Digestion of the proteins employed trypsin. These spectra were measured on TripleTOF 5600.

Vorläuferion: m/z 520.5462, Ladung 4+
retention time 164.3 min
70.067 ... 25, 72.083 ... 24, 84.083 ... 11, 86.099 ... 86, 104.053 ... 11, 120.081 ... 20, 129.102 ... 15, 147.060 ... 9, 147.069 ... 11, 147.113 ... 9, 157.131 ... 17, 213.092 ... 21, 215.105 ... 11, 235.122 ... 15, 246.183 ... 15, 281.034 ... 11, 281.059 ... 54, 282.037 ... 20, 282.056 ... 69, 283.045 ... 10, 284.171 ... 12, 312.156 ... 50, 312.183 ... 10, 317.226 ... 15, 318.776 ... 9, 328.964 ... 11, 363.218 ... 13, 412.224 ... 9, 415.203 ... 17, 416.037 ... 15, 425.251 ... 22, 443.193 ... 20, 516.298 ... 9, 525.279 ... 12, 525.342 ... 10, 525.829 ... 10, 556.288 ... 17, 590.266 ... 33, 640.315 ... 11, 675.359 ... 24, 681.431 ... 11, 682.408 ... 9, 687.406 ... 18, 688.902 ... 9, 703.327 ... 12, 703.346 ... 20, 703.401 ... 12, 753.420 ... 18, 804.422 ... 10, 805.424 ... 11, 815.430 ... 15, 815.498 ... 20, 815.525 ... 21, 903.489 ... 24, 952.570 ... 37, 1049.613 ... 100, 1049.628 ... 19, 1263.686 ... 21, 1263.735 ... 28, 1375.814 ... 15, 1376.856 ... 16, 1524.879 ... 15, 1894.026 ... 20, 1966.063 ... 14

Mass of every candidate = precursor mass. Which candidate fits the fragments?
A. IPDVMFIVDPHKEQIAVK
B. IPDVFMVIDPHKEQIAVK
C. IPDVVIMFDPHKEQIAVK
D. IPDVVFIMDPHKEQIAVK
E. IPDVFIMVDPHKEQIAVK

Which one? A, IPDVMFIVDPHKEQIAVK. In terms of matched b and y ions, the counts are 13 for A, 11 for B, 9 for C, 9 for D and 10 for E.

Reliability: confident, 99%
Assigned peaks:
m/z 1049.613: y9+
m/z 86.099: Imm-L/I
m/z 312.156: PDV internal
m/z 952.570: y8+
m/z 590.266: PDVMF internal
m/z 70.067: Imm-P
m/z 72.083: Imm-V
m/z 675.359: a6+
m/z 425.251: b4+
m/z 1263.686: y11+
m/z 443.193: PDVM internal
m/z 703.346: b6+
m/z 120.081: Imm-F
m/z 815.498: y7+
m/z 687.406: y6+
m/z 753.420: y13-H2O++
m/z 556.288: b5+
m/z 317.226: y3+
m/z 129.102: y1-H2O+
m/z 246.183: y2+
m/z 1966.063: y17+
m/z 363.218: PHK internal
m/z 84.083: Imm-K-NH3
m/z 104.053: Imm-M
m/z 516.298: parent-NH3++++
m/z 688.902: y12++
m/z 147.113: y1+